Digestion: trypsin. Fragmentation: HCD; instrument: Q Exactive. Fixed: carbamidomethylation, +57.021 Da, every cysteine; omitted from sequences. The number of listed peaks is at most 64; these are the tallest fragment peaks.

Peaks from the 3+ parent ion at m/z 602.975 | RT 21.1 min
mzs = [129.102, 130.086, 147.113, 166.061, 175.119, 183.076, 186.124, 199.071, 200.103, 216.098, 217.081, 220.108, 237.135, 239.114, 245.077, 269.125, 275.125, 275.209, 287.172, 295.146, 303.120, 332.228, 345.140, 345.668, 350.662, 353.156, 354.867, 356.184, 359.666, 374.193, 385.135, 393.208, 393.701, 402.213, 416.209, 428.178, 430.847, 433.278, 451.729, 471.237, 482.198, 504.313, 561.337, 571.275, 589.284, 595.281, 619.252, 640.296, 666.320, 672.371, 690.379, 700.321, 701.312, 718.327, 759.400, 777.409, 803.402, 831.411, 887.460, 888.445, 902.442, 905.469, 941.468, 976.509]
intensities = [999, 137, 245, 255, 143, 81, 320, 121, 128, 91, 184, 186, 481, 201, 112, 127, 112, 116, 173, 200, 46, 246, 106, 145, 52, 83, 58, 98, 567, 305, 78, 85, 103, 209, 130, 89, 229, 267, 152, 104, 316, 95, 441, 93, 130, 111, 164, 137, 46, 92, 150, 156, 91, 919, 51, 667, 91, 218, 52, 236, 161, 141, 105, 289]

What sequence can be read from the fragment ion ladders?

The precursor m/z of 602.975 at charge 3+ translates to a neutral mass of 1805.903 Da.

y ladder as read from the C-terminus, with water plus a proton (19.018) as the base:
y1 147.113: +128.095 = K
y2 275.209: +128.096 = K
y3 332.228: +57.019 = G
y4 433.278: +101.050 = T
y5 504.313: +71.035 = A
y6 561.337: +57.024 = G
y7 690.379: +129.042 = E
y8 777.409: +87.030 = S
y9 905.469: +128.060 = Q
y10 976.509: +71.040 = A
How far from the last y ion to MH+? 830.40 = residues not identified by this step

We read the b series from the N-terminus, starting from a proton (1.007):
b2 237.135: +236.128 = a gap that fits H + V (order open)
b3 374.193: +137.058 = H
b5 589.284: +215.091 = a gap that fits N + T, or Q + S (order open)
b6 718.327: +129.043 = E
b7 831.411: +113.084 = L/I
b8 902.442: +71.031 = A

Sequence with mass gaps: [236.128 Da]H[215.091 Da]ELAQSEGATGKK. I and L are not distinguished.

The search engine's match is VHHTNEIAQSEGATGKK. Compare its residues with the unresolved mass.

236.128 = VH (calculated 236.127)
215.091 = TN (calculated 215.091)
Calculated mass 1805.902 Da; observed 1805.903 Da.

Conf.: near certain
Fragment ions:
129.102: y1-H2O
130.086: y1-NH3
147.113: y1
186.124: int(GK)
199.071: int(SE-H2O)
200.103: int(AQ)
216.098: int(TN)
217.081: int(SE)
237.135: b2
239.114: int(HT)
275.125: int(HH)
275.209: y2
287.172: int(TGK)
295.146: b5^2
332.228: y3
345.140: int(TNE)
350.662: b6-H2O^2
353.156: int(HTN)
356.184: b3-H2O
359.666: b6^2
374.193: b3
416.209: b7^2
433.278: y4
451.729: b8^2
482.198: int(HTNE)
504.313: y5
561.337: y6
571.275: b5-H2O
589.284: b5
672.371: y7-H2O
690.379: y7
700.321: b6-H2O
718.327: b6
759.400: y8-H2O
777.409: y8
831.411: b7
887.460: y9-H2O
888.445: y9-NH3
902.442: b8
905.469: y9
976.509: y10